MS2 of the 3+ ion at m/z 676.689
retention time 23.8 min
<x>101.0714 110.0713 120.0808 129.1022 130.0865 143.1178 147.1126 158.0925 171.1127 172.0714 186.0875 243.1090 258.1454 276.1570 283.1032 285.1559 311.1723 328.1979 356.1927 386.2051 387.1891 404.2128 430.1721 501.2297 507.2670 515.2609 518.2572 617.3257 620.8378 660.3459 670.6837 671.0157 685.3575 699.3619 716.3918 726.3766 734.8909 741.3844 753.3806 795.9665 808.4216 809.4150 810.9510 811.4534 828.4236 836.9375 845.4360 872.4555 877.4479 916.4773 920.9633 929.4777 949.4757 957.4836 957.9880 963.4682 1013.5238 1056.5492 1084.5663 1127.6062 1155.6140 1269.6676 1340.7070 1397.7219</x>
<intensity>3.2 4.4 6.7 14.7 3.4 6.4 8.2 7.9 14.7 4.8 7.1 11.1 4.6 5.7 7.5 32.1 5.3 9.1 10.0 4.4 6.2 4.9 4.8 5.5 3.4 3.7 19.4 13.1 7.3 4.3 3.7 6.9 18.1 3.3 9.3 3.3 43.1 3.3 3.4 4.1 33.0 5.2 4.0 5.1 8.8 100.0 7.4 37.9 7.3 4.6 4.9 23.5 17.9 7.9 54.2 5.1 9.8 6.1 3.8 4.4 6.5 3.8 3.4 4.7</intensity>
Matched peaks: 147.1126 y1+; 276.1570 y2+; 404.2128 y3+; 518.2572 y4+; 617.3257 y5+; 716.3918 y6+; 845.4360 y7+; 916.4773 y8+; 1013.5238 y9+; 507.2670 y9++; 1084.5663 y10+; 620.8378 y11++; 685.3575 y12++; 734.8909 y13++; 808.4216 y14++; 836.9375 y15++; 872.4555 y16++; 929.4777 y17++; 957.9880 y18++; 171.1127 b2+; 285.1559 b3+; 356.1927 b4+; 129.1022 y1-H2O+; 130.0865 y1-NH3+; 258.1454 y2-H2O+; 386.2051 y3-H2O+; 387.1891 y3-NH3+; 501.2297 y4-NH3+; 699.3619 y6-NH3+; 726.3766 y13-NH3++; 920.9633 y17-NH3++; 949.4757 y18-NH3++; 143.1178 a2+; 328.1979 a4+; 670.6837 prec-H2O+++; 671.0157 prec-NH3+++; 158.0925 internal NA-CO; 172.0714 internal GN; 186.0875 internal NA; 243.1090 internal NQ; 101.0714 immonium Q; 120.0808 immonium F
Candidate: LGNAGFVERAPAEVVNQEK
ID confidence: 99%
Matched intensity: 84%; Precursor neutral mass: 2027.045 Da

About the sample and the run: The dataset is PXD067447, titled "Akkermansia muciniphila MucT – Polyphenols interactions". The sample material stems from Akkermansia muciniphila ATCC BAA-835. Sample details: strain: MucT (ATCC BAA-835); material: cells; medium: basal medium; treatment: vehicle control; time: 12 h. The protease used was trypsin. The spectra come from Orbitrap Exploris 480, and fragmentation was by HCD.